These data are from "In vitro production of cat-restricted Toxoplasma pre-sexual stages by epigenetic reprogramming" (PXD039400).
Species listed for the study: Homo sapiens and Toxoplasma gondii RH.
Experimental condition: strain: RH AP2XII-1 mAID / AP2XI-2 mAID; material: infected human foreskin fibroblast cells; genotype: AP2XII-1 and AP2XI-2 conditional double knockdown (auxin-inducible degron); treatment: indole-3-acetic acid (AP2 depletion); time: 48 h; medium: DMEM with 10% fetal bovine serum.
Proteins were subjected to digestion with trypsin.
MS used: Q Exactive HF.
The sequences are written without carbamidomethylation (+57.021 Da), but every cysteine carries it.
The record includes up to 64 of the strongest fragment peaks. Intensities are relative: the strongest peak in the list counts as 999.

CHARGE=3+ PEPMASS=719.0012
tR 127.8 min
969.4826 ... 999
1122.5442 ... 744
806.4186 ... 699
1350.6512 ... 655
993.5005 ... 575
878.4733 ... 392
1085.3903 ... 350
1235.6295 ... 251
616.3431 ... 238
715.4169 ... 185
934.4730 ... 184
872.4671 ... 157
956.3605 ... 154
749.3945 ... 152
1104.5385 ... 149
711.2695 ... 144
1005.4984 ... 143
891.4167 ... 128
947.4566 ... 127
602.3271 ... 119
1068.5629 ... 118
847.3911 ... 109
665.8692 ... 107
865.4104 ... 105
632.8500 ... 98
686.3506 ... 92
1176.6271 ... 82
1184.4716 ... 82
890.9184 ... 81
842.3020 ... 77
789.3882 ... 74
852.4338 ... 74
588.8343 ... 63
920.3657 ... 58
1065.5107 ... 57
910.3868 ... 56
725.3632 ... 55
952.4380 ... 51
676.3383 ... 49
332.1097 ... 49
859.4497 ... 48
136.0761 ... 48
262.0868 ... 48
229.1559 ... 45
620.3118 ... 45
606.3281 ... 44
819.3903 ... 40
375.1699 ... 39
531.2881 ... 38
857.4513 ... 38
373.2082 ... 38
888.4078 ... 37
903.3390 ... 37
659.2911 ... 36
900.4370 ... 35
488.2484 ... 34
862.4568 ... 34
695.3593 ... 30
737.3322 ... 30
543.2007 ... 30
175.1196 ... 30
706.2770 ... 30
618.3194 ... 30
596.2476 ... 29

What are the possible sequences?
M[Oxidation]NLSDEVDLEDYVSRPEK, probability 99%

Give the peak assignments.
373.2082  y3
616.3431  y5
715.4169  y6
878.4733  y7
993.5005  y8
1122.5442  y9
1235.6295  y10
618.3194  y10^2
1350.6512  y11
725.3632  y12^2
847.3911  y14^2
890.9184  y15^2
947.4566  y16^2
262.0868  b2
375.1699  b3
706.2770  b6
920.3657  b8
488.2484  y8-H2O^2
1104.5385  y9-H2O
903.3390  b8-NH3
332.1097  int SDE
136.0761  imm Y
891.4167  y15^2 M+1

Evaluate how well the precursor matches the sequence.
m/z (calc) = 719.0002; error = +1.4 ppm.